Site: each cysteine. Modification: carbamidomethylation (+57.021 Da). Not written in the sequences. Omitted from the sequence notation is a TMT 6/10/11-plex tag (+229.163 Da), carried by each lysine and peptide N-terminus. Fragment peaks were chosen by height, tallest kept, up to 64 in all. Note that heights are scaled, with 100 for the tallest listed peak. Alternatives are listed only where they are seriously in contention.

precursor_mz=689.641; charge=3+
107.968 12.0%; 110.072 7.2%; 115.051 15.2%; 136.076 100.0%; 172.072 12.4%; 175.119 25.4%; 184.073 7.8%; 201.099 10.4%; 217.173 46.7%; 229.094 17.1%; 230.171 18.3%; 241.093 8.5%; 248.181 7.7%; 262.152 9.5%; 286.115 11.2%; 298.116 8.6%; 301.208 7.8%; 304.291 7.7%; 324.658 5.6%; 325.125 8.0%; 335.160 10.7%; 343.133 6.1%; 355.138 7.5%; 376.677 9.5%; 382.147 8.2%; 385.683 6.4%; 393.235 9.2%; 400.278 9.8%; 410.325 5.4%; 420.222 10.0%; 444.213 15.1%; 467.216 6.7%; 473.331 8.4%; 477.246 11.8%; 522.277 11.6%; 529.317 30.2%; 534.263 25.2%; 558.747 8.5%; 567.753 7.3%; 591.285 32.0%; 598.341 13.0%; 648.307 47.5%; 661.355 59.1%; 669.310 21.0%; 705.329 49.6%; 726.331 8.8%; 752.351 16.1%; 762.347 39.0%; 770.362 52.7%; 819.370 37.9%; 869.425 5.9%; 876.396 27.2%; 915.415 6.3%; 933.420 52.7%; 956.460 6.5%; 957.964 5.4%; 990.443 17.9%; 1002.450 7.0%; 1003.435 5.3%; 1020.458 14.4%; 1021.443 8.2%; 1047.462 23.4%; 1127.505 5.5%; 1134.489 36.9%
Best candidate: YEM[Oxidation]TYSGGGGGGGGGGGGTSR [0.99]
Formula: C80[13C]4H128N25[15N]O33S | Explained intensity: 68% | Bond coverage: 19 of 20 | Source protein: Desmoplakin (Dsp, F1LMV6) | Organism: Rattus norvegicus
Labelled peaks:
107.968 12.0% unknown; 110.072 7.2% unknown; 115.051 15.2% int GG; 136.076 100.0% Imm-Y; 172.072 12.4% int GGG; 175.119 25.4% y1; 184.073 7.8% unknown; 201.099 10.4% unknown; 217.173 46.7% unknown; 229.094 17.1% int GGGG; 230.171 18.3% whole tag; 241.093 8.5% unknown; 248.181 7.7% unknown; 262.152 9.5% y2; 286.115 11.2% unknown; 298.116 8.6% unknown; 301.208 7.8% unknown; 304.291 7.7% unknown; 324.658 5.6% y8^2; 325.125 8.0% unknown; 335.160 10.7% unknown; 343.133 6.1% unknown; 355.138 7.5% unknown; 376.677 9.5% unknown; 382.147 8.2% unknown; 385.683 6.4% unknown; 393.235 9.2% b1; 400.278 9.8% unknown; 410.325 5.4% unknown; 420.222 10.0% y4; 444.213 15.1% unknown; 467.216 6.7% y13^2; 473.331 8.4% unknown; 477.246 11.8% y5; 522.277 11.6% b2; 529.317 30.2% unknown; 534.263 25.2% y6; 558.747 8.5% y16-18^2; 567.753 7.3% y16^2; 591.285 32.0% y7; 598.341 13.0% unknown; 648.307 47.5% y8; 661.355 59.1% unknown; 669.310 21.0% b3; 705.329 49.6% y9; 726.331 8.8% unknown; 752.351 16.1% b4-18; 762.347 39.0% y10; 770.362 52.7% b4; 819.370 37.9% y11; 869.425 5.9% b5-64; 876.396 27.2% y12; 915.415 6.3% b5-18; 933.420 52.7% b5; 956.460 6.5% b6-64; 957.964 5.4% unknown; 990.443 17.9% y14; 1002.450 7.0% b6-18; 1003.435 5.3% unknown; 1020.458 14.4% b6; 1021.443 8.2% unknown; 1047.462 23.4% y15; 1127.505 5.5% unknown; 1134.489 36.9% b8

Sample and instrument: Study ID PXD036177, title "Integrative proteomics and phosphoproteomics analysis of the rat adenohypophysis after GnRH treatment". The sample was prepared from Rattus norvegicus. Recorded for this sample: material: adenohypophysis; multiplexed conditions: negative control and GnRH (gonadorelin) treated. The enzyme used for digestion was trypsin. Data were collected with HCD fragmentation on Q Exactive HF.